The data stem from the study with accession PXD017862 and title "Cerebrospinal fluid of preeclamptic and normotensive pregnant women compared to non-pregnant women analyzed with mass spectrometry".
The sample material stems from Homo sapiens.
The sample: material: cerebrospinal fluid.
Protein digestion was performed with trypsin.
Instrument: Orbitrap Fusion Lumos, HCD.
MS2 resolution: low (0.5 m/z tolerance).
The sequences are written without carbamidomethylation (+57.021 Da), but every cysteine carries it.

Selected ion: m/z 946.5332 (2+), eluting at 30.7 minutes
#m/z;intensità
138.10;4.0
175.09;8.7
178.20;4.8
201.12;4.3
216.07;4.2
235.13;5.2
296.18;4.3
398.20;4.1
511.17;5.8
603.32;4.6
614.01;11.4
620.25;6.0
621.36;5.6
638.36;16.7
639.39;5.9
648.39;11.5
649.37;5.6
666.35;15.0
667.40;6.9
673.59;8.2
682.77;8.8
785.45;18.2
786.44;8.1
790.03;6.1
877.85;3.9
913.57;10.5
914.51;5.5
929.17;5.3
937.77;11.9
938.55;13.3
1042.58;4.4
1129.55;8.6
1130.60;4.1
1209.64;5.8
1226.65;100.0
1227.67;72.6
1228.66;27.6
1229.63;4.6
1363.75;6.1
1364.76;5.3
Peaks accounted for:
y1: 175.09
b2: 201.12
b3-H2O: 296.18
b5-H2O: 511.17
y11 2+: 614.01
a6: 638.36
b6-H2O: 648.39
b6: 666.35
b6 M+1: 667.40
y12-H2O 2+: 673.59
y12 2+: 682.77
y7: 785.45
y7 M+1: 786.44
y14 2+: 790.03
y8: 913.57
y8 M+1: 914.51
p-H2O 2+: 937.77
y9: 1042.58
y10: 1129.55
y10 M+1: 1130.60
y11-NH3: 1209.64
y11: 1226.65
y11 M+1: 1227.67
y12: 1363.75
y12 M+1: 1364.76
Likeliest peptide: LSINTHPSQ(deam)KPLSITVR 95%
Monoisotopic mass: 1891.0527 Da
Error: -0.5 ppm
Matched intensity: 78%
Protein match: Complement C3 (C3, P01024)
Residues: 409-425
Taxon: Homo sapiens
Precursor neutral mass: 1891.052 Da
Order taken from the database: L1-S2, N4-T5, P11-V16